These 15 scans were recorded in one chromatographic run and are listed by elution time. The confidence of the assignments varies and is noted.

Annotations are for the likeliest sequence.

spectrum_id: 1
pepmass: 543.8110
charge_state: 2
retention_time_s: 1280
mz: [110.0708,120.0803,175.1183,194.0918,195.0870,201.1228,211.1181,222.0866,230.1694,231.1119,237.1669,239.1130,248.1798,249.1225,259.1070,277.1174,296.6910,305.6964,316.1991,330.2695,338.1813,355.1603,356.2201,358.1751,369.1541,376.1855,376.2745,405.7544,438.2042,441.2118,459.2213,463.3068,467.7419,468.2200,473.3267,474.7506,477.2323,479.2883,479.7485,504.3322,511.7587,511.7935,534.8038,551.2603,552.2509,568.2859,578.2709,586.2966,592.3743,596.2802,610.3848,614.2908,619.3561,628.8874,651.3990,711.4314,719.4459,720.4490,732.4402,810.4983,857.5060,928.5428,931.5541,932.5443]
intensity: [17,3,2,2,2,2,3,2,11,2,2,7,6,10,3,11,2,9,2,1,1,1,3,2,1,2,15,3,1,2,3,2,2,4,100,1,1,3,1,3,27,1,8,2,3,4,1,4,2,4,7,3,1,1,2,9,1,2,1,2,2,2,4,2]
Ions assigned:
376.27 → y1
473.33 → y2
610.38 → y3
711.43 → y4
356.22 → y4++
810.50 → y5
405.75 → y5++
479.29 → y6++
277.12 → b2
376.19 → b3
477.23 → b4
614.29 → b5
592.37 → y3-H2O
259.11 → b2-H2O
358.18 → b3-H2O
459.22 → b4-H2O
596.28 → b5-H2O
249.12 → a2
586.30 → a5
534.80 → parent-H2O++
201.12 → int. VT
211.12 → int. TH-CO
239.11 → int. TH
338.18 → int. VTH
110.07 → imm. H
120.08 → imm. F
230.17 → whole tag
Best candidate: EFVTHPK(+229.16), probability 0.99
Species: Felis catus

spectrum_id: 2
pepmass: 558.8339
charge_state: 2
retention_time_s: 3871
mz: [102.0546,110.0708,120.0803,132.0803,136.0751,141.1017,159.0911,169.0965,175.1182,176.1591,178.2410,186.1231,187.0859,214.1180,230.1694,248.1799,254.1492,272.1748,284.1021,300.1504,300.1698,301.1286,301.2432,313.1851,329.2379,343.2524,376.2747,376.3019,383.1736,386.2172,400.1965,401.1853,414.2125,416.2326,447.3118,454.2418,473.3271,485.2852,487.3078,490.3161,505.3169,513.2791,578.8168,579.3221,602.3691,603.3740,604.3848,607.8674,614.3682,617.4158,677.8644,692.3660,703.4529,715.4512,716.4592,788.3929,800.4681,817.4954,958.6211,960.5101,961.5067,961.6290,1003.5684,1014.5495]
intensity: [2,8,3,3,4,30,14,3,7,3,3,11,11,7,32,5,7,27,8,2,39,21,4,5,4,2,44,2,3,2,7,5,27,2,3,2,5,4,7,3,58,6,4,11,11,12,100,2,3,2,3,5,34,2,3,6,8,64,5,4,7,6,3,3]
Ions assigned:
376.27 → y1
505.32 → y2
604.38 → y3
703.45 → y4
817.50 → y5
1003.57 → y6
300.17 → b2
414.21 → b3
513.28 → b4
487.31 → y2-H2O
800.47 → y5-NH3
272.17 → a2
386.22 → a3
485.29 → a4
186.12 → int. NV-CO
214.12 → int. NV
301.13 → int. WN
313.19 → int. NVV
400.20 → int. WNV
102.05 → imm. E
159.09 → imm. W
230.17 → whole tag
Best candidate: IWNVVEK(+229.16), probability 0.99
Species: Felis catus

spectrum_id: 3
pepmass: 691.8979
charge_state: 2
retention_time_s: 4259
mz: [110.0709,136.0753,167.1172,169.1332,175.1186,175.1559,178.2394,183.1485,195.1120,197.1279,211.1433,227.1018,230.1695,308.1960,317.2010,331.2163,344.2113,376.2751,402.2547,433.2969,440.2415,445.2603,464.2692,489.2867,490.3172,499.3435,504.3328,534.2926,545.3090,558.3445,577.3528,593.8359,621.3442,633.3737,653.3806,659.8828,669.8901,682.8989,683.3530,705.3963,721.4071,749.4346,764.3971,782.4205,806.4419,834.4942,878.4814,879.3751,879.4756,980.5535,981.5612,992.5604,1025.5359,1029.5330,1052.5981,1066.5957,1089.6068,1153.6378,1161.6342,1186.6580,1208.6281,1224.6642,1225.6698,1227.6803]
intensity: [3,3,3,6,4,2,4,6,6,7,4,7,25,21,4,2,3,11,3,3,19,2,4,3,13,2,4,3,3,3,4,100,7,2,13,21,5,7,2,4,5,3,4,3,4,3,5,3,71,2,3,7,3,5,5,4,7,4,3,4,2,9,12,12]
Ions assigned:
376.28 → y1
504.33 → y2
633.37 → y3
980.55 → y6
331.22 → b1
402.25 → b2
489.29 → b3
749.43 → b5
878.48 → b6
682.90 → parent-NH3++
230.17 → whole tag
981.56 → y6 M+1
Best candidate: (+229.16)-TASLFEQK(+229.16) via the M+1 peak, probability 0.35; (+229.16)-TASLFEQ(+0.98)K(+229.16), probability 0.30
The extra dalton could be deamidation or an isotope peak.

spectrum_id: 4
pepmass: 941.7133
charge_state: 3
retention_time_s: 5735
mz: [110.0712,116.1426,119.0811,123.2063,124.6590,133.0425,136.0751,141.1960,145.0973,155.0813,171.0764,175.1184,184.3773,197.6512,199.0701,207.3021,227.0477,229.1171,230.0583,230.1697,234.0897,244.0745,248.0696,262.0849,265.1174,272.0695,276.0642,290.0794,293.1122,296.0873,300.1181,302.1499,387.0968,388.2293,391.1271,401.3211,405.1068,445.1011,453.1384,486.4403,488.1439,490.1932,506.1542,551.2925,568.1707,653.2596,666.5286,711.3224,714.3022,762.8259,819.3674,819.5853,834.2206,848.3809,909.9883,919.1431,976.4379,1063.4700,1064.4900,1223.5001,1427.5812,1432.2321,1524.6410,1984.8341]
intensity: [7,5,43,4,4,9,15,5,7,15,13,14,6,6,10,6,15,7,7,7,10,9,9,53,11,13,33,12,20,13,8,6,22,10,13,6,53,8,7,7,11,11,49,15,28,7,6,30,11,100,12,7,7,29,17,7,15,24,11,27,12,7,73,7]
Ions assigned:
175.12 → y1
388.23 → y3
551.29 → y4
711.32 → y5
848.38 → y6
976.44 → y7
1063.47 → y8
1223.50 → y9
1427.58 → y11
714.30 → y11++
1524.64 → y12
762.83 → y12++
819.37 → y13++
262.08 → b2
391.13 → b3
506.15 → b4
244.07 → b2-H2O
488.14 → b4-H2O
234.09 → a2
155.08 → int. PG
229.12 → int. DI
230.06 → int. C(+57.02)S-H2O
248.07 → int. C(+57.02)S
265.12 → int. YE-CO
272.07 → int. C(+57.02)E-H2O
276.06 → int. C(+57.02)D
290.08 → int. C(+57.02)E
293.11 → int. YE
302.15 → int. PGF
387.10 → int. C(+57.02)ED-H2O
405.11 → int. C(+57.02)ED
568.17 → int. YEC(+57.02)D
110.07 → imm. H
133.04 → imm. C(cam)
136.08 → imm. Y
Best candidate: TC(+57.02)EDIYEC(+57.02)DIPGFC(+57.02)SQHC(+57.02)YNVR, probability 0.99
Species: Felis catus

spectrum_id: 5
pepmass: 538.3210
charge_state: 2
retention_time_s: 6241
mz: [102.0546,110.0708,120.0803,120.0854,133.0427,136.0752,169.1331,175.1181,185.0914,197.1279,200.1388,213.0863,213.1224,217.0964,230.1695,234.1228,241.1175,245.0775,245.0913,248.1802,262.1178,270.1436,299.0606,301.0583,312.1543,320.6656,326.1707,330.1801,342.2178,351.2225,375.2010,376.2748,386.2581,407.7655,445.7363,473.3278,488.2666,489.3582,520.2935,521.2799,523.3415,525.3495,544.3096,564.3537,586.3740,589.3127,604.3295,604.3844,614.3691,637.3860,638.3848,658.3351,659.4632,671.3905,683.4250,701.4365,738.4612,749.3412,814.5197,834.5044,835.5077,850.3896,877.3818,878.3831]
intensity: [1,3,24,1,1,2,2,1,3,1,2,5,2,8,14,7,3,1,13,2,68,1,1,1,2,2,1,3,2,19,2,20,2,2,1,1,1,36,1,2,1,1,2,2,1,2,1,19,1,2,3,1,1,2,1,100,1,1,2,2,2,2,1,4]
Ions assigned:
376.27 → y1
489.36 → y2
604.38 → y3
701.44 → y4
351.22 → y4++
814.52 → y5
407.77 → y5++
262.12 → b2
375.20 → b3
586.37 → y3-H2O
683.43 → y4-H2O
342.22 → y4-H2O++
245.09 → b2-NH3
234.12 → a2
185.09 → int. PD-CO
213.09 → int. PD
326.17 → int. IPD
120.08 → imm. F
230.17 → whole tag
Best candidate: FNIPDLK(+229.16), probability 0.95
Species: Felis catus

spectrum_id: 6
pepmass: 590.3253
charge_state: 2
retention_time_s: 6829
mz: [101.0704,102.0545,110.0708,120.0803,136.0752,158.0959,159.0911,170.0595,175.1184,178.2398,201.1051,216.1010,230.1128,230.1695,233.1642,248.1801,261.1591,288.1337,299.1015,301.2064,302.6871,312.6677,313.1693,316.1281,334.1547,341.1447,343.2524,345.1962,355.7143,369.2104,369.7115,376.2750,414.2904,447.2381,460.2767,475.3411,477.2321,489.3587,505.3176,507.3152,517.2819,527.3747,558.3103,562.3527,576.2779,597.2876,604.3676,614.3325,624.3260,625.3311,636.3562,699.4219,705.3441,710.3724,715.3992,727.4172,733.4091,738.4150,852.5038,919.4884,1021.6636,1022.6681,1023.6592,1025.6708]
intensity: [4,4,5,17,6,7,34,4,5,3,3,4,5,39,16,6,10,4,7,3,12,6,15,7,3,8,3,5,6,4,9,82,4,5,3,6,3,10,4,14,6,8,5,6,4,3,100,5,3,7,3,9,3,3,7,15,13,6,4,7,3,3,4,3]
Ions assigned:
376.28 → y1
507.32 → y2
604.37 → y3
733.41 → y4
919.49 → y5
261.16 → b2
447.24 → b3
576.28 → b4
715.40 → y4-H2O
233.16 → a2
288.13 → int. WE-CO
316.13 → int. WE
334.15 → int. FW
102.05 → imm. E
120.08 → imm. F
159.09 → imm. W
230.17 → whole tag
Best candidate: LFWEPMK(+229.16), probability 0.98

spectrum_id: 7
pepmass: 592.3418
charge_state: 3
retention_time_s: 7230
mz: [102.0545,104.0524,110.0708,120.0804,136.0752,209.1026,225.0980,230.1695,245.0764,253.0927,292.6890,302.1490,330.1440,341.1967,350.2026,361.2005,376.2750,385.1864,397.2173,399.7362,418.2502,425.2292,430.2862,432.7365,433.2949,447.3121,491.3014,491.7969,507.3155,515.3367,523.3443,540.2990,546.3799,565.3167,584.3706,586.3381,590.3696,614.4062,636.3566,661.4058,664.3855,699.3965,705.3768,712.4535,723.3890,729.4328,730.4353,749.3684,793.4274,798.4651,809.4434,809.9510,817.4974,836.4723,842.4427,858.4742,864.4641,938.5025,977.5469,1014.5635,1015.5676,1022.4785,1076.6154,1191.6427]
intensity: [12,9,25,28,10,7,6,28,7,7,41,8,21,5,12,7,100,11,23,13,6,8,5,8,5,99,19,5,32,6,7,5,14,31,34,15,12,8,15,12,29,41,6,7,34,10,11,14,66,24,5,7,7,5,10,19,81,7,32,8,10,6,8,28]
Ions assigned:
376.28 → y1
447.31 → y2
584.37 → y3
292.69 → y3++
699.40 → y4
350.20 → y4++
798.47 → y5
399.74 → y5++
491.80 → y7++
418.25 → b2
565.32 → b3
664.39 → b4
793.43 → b5
864.46 → b6
977.55 → b7
1076.62 → b8
1191.64 → b9
430.29 → y2-NH3
341.20 → y4-H2O++
836.47 → a6
586.34 → parent-H2O+++
209.10 → int. HA
225.10 → int. DH-CO
253.09 → int. DH
102.05 → imm. E
110.07 → imm. H
120.08 → imm. F
230.17 → whole tag
Best candidate: (+229.16)-STFVEALVDHAK(+229.16), probability 0.99
Species: Felis catus

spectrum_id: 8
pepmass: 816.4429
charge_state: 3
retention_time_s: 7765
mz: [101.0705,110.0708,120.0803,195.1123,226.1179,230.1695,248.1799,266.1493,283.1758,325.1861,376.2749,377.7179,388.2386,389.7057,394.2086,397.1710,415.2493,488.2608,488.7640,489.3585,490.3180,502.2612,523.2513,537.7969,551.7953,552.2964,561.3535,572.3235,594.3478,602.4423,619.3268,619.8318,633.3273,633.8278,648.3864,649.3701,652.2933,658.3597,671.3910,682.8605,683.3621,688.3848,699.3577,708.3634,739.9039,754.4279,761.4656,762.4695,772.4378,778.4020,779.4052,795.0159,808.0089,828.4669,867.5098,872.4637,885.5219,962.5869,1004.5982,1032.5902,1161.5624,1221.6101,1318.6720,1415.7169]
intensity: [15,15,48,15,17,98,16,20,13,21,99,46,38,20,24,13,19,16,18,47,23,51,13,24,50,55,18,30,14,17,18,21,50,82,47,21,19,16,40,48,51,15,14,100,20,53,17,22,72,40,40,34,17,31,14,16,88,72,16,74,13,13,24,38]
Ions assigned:
376.27 → y1
490.32 → y2
561.35 → y3
648.39 → y4
761.47 → y5
1221.61 → y9
1318.67 → y10
1415.72 → y11
708.36 → y11++
388.24 → b2
572.32 → b4
671.39 → b5
772.44 → b6
885.52 → b7
1032.59 → b8
699.36 → y11-H2O++
754.43 → b6-H2O
867.51 → b7-H2O
1004.60 → a8
397.17 → int. PPSN(+0.98)
120.08 → imm. F
230.17 → whole tag
Best candidate: (+229.16)-SAPSVTLFPPSN(+0.98)EELSANK(+229.16), probability 0.95

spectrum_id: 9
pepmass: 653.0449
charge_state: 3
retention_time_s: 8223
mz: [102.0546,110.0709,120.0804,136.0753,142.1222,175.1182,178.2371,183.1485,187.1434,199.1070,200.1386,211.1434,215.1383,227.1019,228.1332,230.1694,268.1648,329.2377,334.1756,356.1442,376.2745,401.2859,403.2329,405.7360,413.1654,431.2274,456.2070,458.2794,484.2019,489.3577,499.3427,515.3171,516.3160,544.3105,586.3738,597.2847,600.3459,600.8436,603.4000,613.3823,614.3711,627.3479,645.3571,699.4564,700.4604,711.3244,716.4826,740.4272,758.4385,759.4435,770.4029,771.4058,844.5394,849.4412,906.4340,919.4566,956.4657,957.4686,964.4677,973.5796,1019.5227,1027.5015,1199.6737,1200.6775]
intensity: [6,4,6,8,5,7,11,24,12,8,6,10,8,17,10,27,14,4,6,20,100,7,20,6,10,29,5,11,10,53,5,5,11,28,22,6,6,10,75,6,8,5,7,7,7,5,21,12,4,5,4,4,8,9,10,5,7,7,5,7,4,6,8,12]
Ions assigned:
376.27 → y1
489.36 → y2
603.40 → y3
716.48 → y4
844.54 → y6
973.58 → y7
1199.67 → y9
600.35 → y9++
215.14 → b2
645.36 → b6
758.44 → b7
586.37 → y3-NH3
699.46 → y4-NH3
627.35 → b6-H2O
740.43 → b7-H2O
187.14 → a2
183.15 → int. PI-CO
199.11 → int. TP
200.14 → int. LN-CO
211.14 → int. PI
227.10 → int. PE
228.13 → int. LN
268.16 → int. PIG
334.18 → int. IGY
356.14 → int. PEE
413.17 → int. PEEG
431.23 → int. PIGY
484.20 → int. PEEGA
544.31 → int. PIGYI
597.28 → int. PEEGAL
102.05 → imm. E
136.08 → imm. Y
230.17 → whole tag
Best candidate: LTPIGYIPEEGALNLK(+229.16), probability 0.99
Species: Felis catus

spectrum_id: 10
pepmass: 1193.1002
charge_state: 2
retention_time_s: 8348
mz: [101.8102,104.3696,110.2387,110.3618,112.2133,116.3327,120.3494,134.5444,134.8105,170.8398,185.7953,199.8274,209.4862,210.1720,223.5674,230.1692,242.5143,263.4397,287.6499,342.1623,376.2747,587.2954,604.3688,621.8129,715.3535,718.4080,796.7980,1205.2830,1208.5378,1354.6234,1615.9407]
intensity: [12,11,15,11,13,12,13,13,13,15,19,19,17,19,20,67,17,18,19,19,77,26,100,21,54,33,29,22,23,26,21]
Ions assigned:
376.27 → y1
604.37 → y3
718.41 → y4
587.30 → b4
715.35 → b5
230.17 → whole tag
Best candidate: (+229.16)-DGGQQFSEEFQALNPMK(+229.16) via the M+1 peak, probability 0.90
Species: Felis catus

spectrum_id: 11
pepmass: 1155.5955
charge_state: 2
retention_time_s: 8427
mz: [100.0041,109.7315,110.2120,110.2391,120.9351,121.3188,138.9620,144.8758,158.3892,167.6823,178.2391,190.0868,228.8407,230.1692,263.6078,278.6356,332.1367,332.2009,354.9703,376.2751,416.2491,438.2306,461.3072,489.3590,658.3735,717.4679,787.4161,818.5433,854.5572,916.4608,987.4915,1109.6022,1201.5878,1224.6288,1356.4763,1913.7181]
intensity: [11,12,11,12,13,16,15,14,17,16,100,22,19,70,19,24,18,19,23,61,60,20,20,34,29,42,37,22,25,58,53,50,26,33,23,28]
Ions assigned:
376.28 → y1
489.36 → y2
717.47 → y4
1109.60 → y8
1224.63 → y9
416.25 → b1
658.37 → b3
787.42 → b4
916.46 → b5
987.49 → b6
1201.59 → b8
230.17 → whole tag
Best candidate: (+229.16)-WIEEEAVN(+0.98)GGYDVEIK(+229.16), probability 0.90
Species: Felis catus

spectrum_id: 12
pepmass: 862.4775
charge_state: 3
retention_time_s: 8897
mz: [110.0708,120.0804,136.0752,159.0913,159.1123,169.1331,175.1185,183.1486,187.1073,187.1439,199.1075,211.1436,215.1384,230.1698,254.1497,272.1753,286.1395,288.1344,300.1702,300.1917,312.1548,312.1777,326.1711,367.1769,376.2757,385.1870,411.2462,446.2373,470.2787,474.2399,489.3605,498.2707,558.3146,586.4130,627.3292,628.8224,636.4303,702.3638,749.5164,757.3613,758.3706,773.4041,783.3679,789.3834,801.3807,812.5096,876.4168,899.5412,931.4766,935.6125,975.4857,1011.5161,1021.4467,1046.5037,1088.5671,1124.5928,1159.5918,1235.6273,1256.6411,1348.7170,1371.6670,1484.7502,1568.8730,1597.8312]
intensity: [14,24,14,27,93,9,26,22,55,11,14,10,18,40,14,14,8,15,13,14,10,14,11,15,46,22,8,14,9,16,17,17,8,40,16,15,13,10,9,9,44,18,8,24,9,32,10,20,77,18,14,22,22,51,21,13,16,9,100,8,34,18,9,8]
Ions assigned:
376.28 → y1
489.36 → y2
586.41 → y3
812.51 → y5
899.54 → y6
627.33 → b4
758.37 → b5
1011.52 → b8
1124.59 → b9
136.08 → imm. Y
230.17 → whole tag
Best candidate: (+229.16)-DNPAMPVGLIYEGVSPEPLK(+229.16) via the M+1 peak, probability 0.90
Species: Felis catus

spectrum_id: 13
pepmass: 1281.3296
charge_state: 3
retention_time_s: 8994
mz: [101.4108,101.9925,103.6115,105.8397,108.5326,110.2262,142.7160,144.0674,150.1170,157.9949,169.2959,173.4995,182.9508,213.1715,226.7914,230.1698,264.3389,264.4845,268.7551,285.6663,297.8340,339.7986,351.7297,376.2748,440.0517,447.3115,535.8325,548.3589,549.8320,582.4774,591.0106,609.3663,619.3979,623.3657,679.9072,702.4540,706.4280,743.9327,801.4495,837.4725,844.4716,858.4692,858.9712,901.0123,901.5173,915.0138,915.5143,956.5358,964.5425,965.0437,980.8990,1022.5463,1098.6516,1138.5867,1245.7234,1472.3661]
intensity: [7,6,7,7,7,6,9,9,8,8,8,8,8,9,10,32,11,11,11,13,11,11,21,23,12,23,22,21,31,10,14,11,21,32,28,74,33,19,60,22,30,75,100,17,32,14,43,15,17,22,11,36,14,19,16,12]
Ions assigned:
376.27 → y1
447.31 → y2
548.36 → y3
619.40 → y4
706.43 → y5
837.47 → y6
1022.55 → y8
702.45 → b2
351.73 → b2++
1098.65 → b6
549.83 → b6++
1245.72 → b7
623.37 → b7++
679.91 → b8++
743.93 → b9++
801.45 → b10++
858.47 → b11++
915.01 → b12++
964.54 → b13++
230.17 → whole tag
858.97 → b11++ M+1
965.04 → b13++ M+1
Best candidate: (+229.16)-K(+229.16)DPEGLFLQDNIVAEFSVDEN(+0.98)GQMSATAK(+229.16), probability 0.98
Species: Felis catus

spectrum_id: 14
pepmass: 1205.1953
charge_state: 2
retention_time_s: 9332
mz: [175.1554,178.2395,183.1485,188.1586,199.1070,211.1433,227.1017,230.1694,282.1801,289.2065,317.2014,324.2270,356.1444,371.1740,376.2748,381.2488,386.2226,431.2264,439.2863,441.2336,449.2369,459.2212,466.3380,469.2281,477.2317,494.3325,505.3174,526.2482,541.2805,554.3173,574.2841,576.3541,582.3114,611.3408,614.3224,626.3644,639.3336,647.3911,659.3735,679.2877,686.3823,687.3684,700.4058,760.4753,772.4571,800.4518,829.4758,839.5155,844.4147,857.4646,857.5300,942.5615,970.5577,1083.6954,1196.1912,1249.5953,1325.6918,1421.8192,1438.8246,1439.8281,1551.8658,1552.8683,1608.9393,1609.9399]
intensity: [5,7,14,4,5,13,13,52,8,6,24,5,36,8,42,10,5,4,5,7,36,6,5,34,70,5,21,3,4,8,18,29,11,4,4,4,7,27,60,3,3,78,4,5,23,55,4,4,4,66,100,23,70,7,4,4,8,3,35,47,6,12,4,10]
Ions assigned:
376.27 → y1
505.32 → y2
576.35 → y3
647.39 → y4
760.48 → y5
857.53 → y6
1083.70 → y8
1438.82 → y11
1608.94 → y13
317.20 → b1
477.23 → b2
574.28 → b3
687.37 → b4
800.45 → b5
970.56 → b7
1325.69 → b10
1551.87 → b12
839.52 → y6-H2O
459.22 → b2-H2O
289.21 → a1
449.24 → a2
659.37 → a4
772.46 → a5
942.56 → a7
1196.19 → parent-NH3++
183.15 → int. PI-CO
199.11 → int. PE-CO
211.14 → int. PI
227.10 → int. PE
282.18 → int. PLA
324.23 → int. PII
356.14 → int. PEE
371.17 → int. C(+57.02)PI
381.25 → int. PIIG
469.23 → int. IPEE
494.33 → int. PIIGI
582.31 → int. PEELI
230.17 → whole tag
1439.83 → y11 M+1
1552.87 → b12 M+1
1609.94 → y13 M+1
Best candidate: (+229.16)-SC(+57.02)PIIGIPEELIPLAAEK(+229.16) via the M+1 peak, probability 0.99

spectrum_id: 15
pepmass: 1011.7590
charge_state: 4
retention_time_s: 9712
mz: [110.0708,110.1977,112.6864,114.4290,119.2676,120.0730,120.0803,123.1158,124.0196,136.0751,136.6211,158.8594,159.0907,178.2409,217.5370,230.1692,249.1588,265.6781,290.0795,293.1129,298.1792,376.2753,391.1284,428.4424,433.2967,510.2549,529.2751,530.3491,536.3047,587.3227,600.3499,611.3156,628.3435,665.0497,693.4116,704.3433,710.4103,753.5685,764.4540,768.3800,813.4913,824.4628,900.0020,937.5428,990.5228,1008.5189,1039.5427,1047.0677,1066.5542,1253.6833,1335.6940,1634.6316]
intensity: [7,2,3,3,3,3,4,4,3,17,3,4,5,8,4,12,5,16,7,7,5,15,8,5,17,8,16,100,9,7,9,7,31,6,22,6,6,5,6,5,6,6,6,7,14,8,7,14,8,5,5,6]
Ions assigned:
376.28 → y1
433.30 → y2
530.35 → y3
265.68 → y3++
693.41 → y4
764.45 → y5
1008.52 → y7
529.28 → b5
628.34 → b6
824.46 → b8
937.54 → b9
611.32 → b6-NH3
600.35 → a6
290.08 → int. C(+57.02)E
293.11 → int. YE
391.13 → int. TC(+57.02)E
120.08 → imm. F
136.08 → imm. Y
230.17 → whole tag
Best candidate: NPFGLVPVLENSQGQLIYESAITC(+57.02)EYLDEAYPGK(+229.16), probability 0.90
Species: Felis catus

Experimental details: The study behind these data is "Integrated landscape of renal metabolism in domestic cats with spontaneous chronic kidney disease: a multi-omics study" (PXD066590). Origin (species): Felis catus. Digestion: trypsin. Recorded on Orbitrap Fusion Lumos.